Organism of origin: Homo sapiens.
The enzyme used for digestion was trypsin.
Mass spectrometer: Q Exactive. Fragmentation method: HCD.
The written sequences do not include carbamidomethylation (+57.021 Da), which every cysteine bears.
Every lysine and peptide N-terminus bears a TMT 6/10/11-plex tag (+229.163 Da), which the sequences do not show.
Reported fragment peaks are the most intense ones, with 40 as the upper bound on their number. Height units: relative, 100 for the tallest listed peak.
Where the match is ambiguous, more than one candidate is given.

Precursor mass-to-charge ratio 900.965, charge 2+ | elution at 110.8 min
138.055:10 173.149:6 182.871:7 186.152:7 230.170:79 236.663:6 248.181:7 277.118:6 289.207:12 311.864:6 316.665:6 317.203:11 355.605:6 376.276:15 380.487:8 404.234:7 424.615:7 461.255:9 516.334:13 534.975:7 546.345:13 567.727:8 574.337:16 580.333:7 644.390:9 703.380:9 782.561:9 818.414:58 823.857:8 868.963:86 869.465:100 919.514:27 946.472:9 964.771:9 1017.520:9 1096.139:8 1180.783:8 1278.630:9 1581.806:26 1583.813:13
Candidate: SSGIEN(deam)GAFQGM(ox)K
Confidence in the match: very high
Mods: deamidation on N6 and oxidation on M12
Chemical formula: C71[13C]8H127N17[15N]2O26S
Calculated mass: 1799.9129 Da
Matched intensity: 72%
Bonds covered: 10 of 12
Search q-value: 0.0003
Organism: Homo sapiens
Peak identities: 230.170 (whole tag), 289.207 (a1), 317.203 (b1), 376.276 (y1), 404.234 (b2), 461.255 (b3), 516.334 (y3-CH4SO), 546.345 (a4), 574.337 (b4), 580.333 (y3), 644.390 (y4-CH4SO), 703.380 (b5), 818.414 (b6), 868.963 (parent-CH4SO 2+), 869.465 (parent-CH4SO 2+ 13C), 919.514 (y7-CH4SO), 946.472 (b8), 1278.630 (b11)